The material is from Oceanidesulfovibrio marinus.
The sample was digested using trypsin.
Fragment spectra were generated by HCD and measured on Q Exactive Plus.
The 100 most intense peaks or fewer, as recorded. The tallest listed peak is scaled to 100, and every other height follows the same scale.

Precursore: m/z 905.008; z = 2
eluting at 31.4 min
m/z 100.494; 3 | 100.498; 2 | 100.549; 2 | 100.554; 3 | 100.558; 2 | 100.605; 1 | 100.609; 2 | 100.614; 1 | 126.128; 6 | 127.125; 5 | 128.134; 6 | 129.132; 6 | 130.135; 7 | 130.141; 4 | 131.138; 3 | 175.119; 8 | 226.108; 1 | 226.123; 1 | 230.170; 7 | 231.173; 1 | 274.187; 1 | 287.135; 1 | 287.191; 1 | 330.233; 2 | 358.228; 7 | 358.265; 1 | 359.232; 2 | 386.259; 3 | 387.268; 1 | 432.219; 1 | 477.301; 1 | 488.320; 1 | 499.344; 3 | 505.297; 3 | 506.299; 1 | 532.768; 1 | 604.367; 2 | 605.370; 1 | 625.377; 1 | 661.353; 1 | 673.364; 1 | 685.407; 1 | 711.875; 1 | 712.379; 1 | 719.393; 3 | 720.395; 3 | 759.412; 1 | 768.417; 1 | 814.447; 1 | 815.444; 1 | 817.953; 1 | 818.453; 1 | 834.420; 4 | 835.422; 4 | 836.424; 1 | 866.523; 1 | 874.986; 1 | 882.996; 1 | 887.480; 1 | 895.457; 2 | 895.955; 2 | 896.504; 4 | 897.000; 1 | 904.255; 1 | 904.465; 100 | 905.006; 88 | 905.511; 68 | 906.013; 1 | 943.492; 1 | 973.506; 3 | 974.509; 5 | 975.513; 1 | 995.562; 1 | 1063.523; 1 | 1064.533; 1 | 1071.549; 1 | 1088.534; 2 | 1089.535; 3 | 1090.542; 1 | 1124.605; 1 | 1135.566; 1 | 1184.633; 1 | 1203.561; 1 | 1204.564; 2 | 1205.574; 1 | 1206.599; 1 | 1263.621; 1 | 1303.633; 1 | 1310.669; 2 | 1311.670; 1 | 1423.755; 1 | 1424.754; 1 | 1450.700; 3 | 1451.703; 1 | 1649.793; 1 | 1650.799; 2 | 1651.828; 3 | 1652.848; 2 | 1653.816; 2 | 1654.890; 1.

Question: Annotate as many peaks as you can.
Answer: {"175.119": "y1 +R", "274.187": "y2 +V", "387.268": "y3 +I", "488.320": "y4 +T", "625.377": "y5 +H", "866.523": "y7 +QI", "995.562": "y8 +E", "1124.605": "y9 +E", "1310.669": "y11 +GE", "1423.755": "y12 +L", "287.191": "b1 +[+229.1629]-G", "386.259": "b2 +V", "499.344": "b3 +L", "685.407": "b5 +GE", "814.447": "b6 +E", "943.492": "b7 +E", "1071.549": "b8 +Q", "1184.633": "b9 +I", "661.353": "b10^2+ +H", "711.875": "b11^2+ +T", "768.417": "b12^2+ +I", "817.953": "b13^2+ +V", "759.412": "b12-H2O^2+", "358.265": "a2", "905.006": "parent^2+", "230.170": "cleaved tag", "126.128": "tag reporter", "127.125": "tag reporter", "128.134": "tag reporter", "129.132": "tag reporter", "130.135": "tag reporter", "130.141": "tag reporter", "131.138": "tag reporter", "231.173": "cleaved tag isotope", "712.379": "b11^2+ isotope", "815.444": "b6 isotope", "818.453": "b13^2+ isotope", "905.511": "parent^2+ isotope", "906.013": "parent^2+ 2nd isotope", "1311.670": "y11 isotope", "1424.754": "y12 isotope"}

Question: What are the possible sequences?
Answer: [+229.1629]-GVLGEEEQIHTIVR
Confidence: almost certain, 99%
Likely interfering peptide: [+229.1629]-QFVDDSAAAAGLGAER (2+, m/z 903.96): y4 432.219, b2 505.297, b3 604.367, y7 673.364, b4 719.393, b5 834.420, y11 973.506, b8 1063.523, y12 1088.534, y13 1203.561